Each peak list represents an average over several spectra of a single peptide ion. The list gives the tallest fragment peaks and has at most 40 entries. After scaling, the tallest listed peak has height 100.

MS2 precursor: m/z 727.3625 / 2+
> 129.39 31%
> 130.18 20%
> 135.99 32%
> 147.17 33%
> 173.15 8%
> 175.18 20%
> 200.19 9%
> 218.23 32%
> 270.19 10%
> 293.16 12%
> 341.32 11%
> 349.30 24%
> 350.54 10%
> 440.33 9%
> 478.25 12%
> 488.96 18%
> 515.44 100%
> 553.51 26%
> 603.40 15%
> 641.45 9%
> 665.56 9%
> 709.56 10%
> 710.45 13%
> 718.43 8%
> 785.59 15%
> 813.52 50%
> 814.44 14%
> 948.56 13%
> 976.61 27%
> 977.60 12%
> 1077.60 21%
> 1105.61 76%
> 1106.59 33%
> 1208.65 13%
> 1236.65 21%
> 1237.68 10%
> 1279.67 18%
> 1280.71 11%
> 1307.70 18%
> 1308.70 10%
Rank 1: LRDMSPLYEMAK
Reliability: almost certain
Runners-up: n/a
Molecular formula: C63H104N16O19S2
Theoretical neutral mass: 1452.7105 Da
Explained intensity: 67%
Cleavages seen: 7 of 11
Residues whose order the peaks leave open: L1-R2, D3-S5, P6-L7
Explained peaks: 135.99: immonium Y | 147.17: y1 | 200.19: y2-H2O | 218.23: y2 | 270.19: b2 | 349.30: y3 | 478.25: y4 | 488.96: b8++ | 553.51: b9++ | 603.40: b5 | 641.45: y5 | 718.43: prec-H2O++ | 813.52: b7 | 814.44: b7 isotope | 948.56: a8 | 976.61: b8 | 977.60: b8 isotope | 1077.60: a9 | 1105.61: b9 | 1106.59: b9 isotope | 1208.65: a10 | 1236.65: b10 | 1237.68: b10 isotope | 1279.67: a11 | 1307.70: b11 | 1308.70: b11 isotope

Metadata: The specimen is from Zea mays. Ions fragmented via HCD. Fragment masses are of low resolution, good to about 0.5 m/z.